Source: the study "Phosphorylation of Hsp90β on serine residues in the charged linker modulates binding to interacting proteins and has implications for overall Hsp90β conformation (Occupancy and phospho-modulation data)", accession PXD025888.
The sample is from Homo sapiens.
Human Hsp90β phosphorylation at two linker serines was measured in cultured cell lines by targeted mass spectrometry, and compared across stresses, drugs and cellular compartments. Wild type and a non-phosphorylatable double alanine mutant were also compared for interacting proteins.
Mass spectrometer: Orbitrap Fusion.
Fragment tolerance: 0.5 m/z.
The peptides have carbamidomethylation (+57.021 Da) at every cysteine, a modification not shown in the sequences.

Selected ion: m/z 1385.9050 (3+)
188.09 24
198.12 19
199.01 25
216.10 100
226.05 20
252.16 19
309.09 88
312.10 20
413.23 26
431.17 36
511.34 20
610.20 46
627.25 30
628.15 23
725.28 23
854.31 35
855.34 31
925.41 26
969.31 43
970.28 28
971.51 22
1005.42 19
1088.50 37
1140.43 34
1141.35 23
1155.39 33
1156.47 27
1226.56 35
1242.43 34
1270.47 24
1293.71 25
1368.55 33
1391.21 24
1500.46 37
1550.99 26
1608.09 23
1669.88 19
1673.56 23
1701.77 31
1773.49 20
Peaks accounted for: -
Likeliest peptide: no reliable match
Neutral mass: 4154.693 Da